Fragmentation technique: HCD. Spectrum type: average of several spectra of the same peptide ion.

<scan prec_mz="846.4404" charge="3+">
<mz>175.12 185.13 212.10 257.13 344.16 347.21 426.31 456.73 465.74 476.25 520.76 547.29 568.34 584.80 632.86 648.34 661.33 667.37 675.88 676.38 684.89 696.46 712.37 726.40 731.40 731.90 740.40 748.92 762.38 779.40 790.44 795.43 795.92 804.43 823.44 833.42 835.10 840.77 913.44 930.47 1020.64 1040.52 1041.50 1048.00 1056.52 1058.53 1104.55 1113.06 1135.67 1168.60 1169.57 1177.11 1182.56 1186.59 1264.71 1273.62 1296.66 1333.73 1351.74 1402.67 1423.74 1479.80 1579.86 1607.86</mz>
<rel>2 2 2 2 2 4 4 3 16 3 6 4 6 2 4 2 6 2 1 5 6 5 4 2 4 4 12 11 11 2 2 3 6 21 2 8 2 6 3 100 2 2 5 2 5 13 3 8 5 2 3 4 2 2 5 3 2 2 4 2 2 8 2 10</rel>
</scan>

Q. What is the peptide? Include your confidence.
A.
  ALKLNRPNIDESQQPATNAETAR, very strong, 99%

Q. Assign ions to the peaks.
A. 175.12 -> y(1); 185.13 -> b(2); 212.10 -> PN internal; 257.13 -> QQ internal; 344.16 -> SQQ internal; 347.21 -> y(3); 426.31 -> b(4); 456.73 -> y(9)-H2O++; 465.74 -> y(9)++; 476.25 -> y(4); 520.76 -> y(10)-H2O++; 547.29 -> y(5); 568.34 -> b(10)++; 584.80 -> y(11)-H2O++; 632.86 -> b(11)++; 661.33 -> y(6); 667.37 -> b(12)-H2O++; 676.38 -> b(12)++; 696.46 -> b(6); 731.40 -> b(13)-H2O++; 731.90 -> b(13)-NH3++; 740.40 -> b(13)++; 762.38 -> y(7); 795.43 -> b(14)-H2O++; 795.92 -> b(14)-NH3++; 804.43 -> b(14)++; 833.42 -> y(8); 840.77 -> prec-NH3+++; 913.44 -> y(9)-NH3; 930.47 -> y(9); 1020.64 -> b(9); 1040.52 -> y(10)-H2O; 1041.50 -> y(10)-NH3; 1048.00 -> y(19)-NH3++; 1056.52 -> y(19)++; 1058.53 -> y(10); 1104.55 -> y(20)-NH3++; 1113.06 -> y(20)++; 1135.67 -> b(10); 1169.57 -> y(11)-NH3; 1177.11 -> y(21)++; 1186.59 -> y(11); 1264.71 -> b(11); 1273.62 -> y(12); 1333.73 -> b(12)-H2O; 1351.74 -> b(12); 1402.67 -> y(13); 1479.80 -> b(13); 1579.86 -> a(14); 1607.86 -> b(14)

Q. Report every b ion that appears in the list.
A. b2, b4, b6, b9, b10, b11, b12, b13 and b14.

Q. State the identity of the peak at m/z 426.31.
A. Identity of m/z 426.31: b(4) - the first 4 residues (ALKL), charge 1+.

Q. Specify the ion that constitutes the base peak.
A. The peak at m/z 930.47 is y(9): the last 9 residues (PATNAETAR), charge 1+.

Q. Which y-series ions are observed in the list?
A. y1, y3, y4, y5, y6, y7, y8, y9, y10, y11, y12, y13, y19, y20 and y21.